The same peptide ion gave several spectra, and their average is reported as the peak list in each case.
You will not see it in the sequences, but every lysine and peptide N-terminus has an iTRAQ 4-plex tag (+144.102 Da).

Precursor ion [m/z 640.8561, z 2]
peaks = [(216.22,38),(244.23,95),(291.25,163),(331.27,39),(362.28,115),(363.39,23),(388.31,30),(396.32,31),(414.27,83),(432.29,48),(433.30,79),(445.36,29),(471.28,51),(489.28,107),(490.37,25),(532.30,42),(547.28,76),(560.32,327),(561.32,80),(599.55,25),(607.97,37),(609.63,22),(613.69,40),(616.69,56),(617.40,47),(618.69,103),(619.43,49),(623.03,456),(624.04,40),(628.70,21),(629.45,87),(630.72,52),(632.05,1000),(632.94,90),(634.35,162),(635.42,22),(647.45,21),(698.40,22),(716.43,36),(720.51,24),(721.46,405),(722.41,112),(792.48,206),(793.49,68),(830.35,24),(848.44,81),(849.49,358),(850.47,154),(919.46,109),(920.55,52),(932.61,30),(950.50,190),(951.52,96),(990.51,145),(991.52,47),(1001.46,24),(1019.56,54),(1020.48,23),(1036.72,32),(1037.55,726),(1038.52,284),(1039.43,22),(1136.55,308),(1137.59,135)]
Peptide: VSTGASSNAAK (prob. 0.99)
Formula: C47[13C]6H93N15[15N]2O19
Calculated mass: 1279.6976 Da
Bond coverage: 10 of 10
Species: Arabidopsis thaliana
Residues whose order the peaks leave open: none
Peak labels: 216.22 a1+; 244.23 b1+; 291.25 y1+; 331.27 b2+; 362.28 y2+; 363.39 y2+ iso1; 414.27 b3-H2O+; 432.29 b3+; 433.30 y3+; 471.28 b4-H2O+; 489.28 b4+; 490.37 b4+ iso1; 532.30 a5+; 547.28 y4+; 560.32 b5+; 561.32 b5+ iso1; 617.40 y5-NH3+; 619.43 a6+; 629.45 b6-H2O+; 632.05 precursor-H2O++; 634.35 y5+; 635.42 y5+ iso1; 647.45 b6+; 716.43 b7-H2O+; 721.46 y6+; 722.41 y6+ iso1; 792.48 y7+; 793.49 y7+ iso1; 830.35 b8-H2O+; 848.44 b8+; 849.49 y8+; 850.47 y8+ iso1; 919.46 b9+; 920.55 b9+ iso1; 950.50 y9+; 951.52 y9+ iso1; 990.51 b10+; 991.52 b10+ iso1; 1019.56 y10-H2O+; 1037.55 y10+; 1038.52 y10+ iso1

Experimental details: Organism(s): Arabidopsis thaliana. Fragmentation used: CID. Fragment tolerance: 0.5 m/z.